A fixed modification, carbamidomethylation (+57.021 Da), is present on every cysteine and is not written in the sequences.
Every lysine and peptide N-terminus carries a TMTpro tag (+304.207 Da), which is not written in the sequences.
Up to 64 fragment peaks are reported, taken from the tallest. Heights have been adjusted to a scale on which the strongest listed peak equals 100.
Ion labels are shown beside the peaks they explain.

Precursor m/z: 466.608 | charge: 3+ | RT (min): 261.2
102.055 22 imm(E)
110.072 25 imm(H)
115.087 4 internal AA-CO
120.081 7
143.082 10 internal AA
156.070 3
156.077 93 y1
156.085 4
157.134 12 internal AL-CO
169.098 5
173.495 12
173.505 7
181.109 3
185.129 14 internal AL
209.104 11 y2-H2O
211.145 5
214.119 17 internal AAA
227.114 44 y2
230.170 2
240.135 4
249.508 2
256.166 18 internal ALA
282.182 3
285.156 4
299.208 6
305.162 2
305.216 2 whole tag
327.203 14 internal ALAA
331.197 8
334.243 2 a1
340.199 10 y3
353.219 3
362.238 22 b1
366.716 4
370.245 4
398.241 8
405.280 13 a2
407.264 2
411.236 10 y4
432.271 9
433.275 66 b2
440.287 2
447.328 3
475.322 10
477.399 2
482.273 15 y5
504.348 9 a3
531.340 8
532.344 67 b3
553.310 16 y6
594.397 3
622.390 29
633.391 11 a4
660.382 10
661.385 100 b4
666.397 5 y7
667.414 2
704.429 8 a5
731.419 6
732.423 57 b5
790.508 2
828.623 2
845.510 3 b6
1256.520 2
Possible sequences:
#1 GAVEALAAALAH	almost certain, 99%
Elemental formula: C56[13C]7H105N15[15N]2O18
Theoretical neutral mass: 1396.7999 Da
Share of listed intensity explained: 79%
Backbone bonds with an ion: 11 of 11
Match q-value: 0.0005
Source protein: Nucleolar RNA helicase 2 (Ddx21, Q9JIK5)
Position in protein: 678-689
Species: Mus musculus
Specificity: one end was not made by the enzyme

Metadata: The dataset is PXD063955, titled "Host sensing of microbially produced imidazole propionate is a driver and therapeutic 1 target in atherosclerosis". The biological source of the sample is Mus musculus. Proteolysis was carried out with trypsin. The mass spectrometer used was Orbitrap Fusion, with HCD as the fragmentation method.